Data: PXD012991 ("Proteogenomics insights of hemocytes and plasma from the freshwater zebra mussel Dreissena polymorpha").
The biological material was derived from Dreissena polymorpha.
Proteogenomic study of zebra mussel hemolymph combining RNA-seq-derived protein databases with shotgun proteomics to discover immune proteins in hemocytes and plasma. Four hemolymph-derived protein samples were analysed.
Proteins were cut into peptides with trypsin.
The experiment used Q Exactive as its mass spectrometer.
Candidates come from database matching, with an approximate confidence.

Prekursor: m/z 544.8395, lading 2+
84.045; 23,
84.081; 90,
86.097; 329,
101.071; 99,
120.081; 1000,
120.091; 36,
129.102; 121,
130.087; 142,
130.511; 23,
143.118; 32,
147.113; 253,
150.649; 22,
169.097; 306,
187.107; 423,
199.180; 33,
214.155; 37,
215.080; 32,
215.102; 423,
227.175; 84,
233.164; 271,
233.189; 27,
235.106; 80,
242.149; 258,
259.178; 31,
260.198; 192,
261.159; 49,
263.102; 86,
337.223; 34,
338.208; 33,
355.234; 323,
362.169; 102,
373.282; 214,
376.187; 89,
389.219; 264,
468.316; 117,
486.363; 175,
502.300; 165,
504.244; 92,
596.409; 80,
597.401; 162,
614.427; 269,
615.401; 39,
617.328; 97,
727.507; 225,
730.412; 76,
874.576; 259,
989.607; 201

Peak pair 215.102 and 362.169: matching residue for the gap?
The two peaks differ by 147.067; this matches phenylalanine (F), residue mass 147.068.

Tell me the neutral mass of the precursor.
1087.664 Da [(m/z − 1.00728) × 2].

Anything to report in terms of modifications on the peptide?
No, none to report.

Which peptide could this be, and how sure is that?
  VDFIQLLLK: confident, 99%

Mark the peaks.
imm(Q-NH3) (84.045), imm(K-NH3) (84.081), imm(L/I) (86.097), imm(Q) (101.071), imm(F) (120.081), y1-H2O (129.102), y1-NH3 (130.087), y1 (147.113), a2 (187.107), LL-CO internal (199.180), IQ-CO internal (214.155), b2 (215.102), LL internal (227.175), FI-CO internal (233.164), DF-CO internal (235.106), IQ internal (242.149), y2 (260.198), FI internal (261.159), DF internal (263.102), IQL internal (355.234), b3 (362.169), y3 (373.282), DFI internal (376.187), FIQ internal (389.219), IQLL internal (468.316), y4 (486.363), FIQL internal (502.300), DFIQ internal (504.244), y5-NH3 (597.401), y5 (614.427), y6 (727.507), y7 (874.576), y8 (989.607)

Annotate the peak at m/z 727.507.
The peak at m/z 727.507 is y6: the last 6 residues (IQLLLK), charge 1+.